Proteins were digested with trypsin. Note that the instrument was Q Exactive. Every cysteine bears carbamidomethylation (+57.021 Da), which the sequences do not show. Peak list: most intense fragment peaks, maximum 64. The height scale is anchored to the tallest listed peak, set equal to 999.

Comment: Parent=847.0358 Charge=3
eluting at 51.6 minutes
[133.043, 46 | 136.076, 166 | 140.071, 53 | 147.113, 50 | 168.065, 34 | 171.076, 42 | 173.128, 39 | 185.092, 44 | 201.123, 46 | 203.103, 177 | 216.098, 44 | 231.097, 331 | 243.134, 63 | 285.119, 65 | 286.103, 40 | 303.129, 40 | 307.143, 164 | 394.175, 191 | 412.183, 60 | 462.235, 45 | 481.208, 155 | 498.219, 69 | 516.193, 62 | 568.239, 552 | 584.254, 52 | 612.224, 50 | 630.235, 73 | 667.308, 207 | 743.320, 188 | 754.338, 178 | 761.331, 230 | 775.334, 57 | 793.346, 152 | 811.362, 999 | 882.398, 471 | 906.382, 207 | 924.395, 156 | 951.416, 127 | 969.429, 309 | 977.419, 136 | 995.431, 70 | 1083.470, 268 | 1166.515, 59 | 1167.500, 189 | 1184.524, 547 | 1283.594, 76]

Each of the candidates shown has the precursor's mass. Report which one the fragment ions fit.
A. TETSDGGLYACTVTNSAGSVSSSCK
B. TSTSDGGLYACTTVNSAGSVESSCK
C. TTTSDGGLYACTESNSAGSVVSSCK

A.

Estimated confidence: near certain
Peak assignments:
- y8, 811.362
- y5, 568.239
- y12, 1184.524
- y9, 882.398
- b2, 231.097
- y10, 969.429
- y11, 1083.470
- b8, 761.331
- y6, 667.308
- b9-H2O, 906.382
- y3, 394.175
- y12-NH3, 1167.500
- b8-H2O, 743.320
- y7, 754.338
- a2, 203.103
- imm Y, 136.076
- y2, 307.143
- b9, 924.395
- y4, 481.208
- y8-H2O, 793.346
- b10-H2O, 977.419
- y10-H2O, 951.416
- y13, 1283.594
- b7-H2O, 630.235
- b10, 995.431
- int. TNS-H2O, 285.119
- b5-H2O, 516.193
- y12-H2O, 1166.515
- y12-NH3(2+), 584.254
- y1, 147.113
- int. TV, 201.123
- imm C(cam), 133.043
- int. TN, 216.098
- int. TNS, 303.129
- int. TV-CO, 173.128